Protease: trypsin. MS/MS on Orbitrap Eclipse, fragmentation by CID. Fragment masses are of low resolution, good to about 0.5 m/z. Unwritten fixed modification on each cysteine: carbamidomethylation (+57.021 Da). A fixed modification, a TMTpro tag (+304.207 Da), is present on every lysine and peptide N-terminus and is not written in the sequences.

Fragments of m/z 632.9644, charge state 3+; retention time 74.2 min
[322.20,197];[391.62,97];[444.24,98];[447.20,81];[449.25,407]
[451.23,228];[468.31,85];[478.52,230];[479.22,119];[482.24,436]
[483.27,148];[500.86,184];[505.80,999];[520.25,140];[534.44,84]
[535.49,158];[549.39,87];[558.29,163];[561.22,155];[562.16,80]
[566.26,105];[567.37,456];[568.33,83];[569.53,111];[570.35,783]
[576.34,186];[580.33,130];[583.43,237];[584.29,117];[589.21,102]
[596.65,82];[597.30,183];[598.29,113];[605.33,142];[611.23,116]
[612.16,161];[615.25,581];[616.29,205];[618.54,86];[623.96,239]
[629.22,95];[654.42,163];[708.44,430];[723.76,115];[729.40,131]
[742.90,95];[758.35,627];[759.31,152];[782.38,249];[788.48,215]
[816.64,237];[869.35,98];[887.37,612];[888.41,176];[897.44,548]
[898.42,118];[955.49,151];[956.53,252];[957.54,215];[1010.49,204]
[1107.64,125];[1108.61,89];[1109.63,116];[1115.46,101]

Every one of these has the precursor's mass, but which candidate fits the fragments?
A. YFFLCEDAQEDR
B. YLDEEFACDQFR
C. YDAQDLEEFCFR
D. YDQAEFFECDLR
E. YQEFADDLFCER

Chosen: C (YDAQDLEEFCFR). Looking at matched b and y ions, we get 4 for A, 2 for B, 15 for C, 5 for D and 3 for E.

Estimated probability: 99%
Ions assigned:
* 322.20 = y2
* 482.24 = y3
* 629.22 = y4
* 758.35 = y5
* 887.37 = y6
* 444.24 = y6(2+)
* 500.86 = y7(2+)
* 1115.46 = y8
* 558.29 = y8(2+)
* 468.31 = b1
* 654.42 = b3
* 782.38 = b4
* 897.44 = b5
* 449.25 = b5(2+)
* 1010.49 = b6
* 505.80 = b6(2+)
* 570.35 = b7(2+)
* 708.44 = b9(2+)
* 788.48 = b10(2+)
* 483.27 = y3+i
* 759.31 = y5+i
* 888.41 = y6+i
* 898.42 = b5+i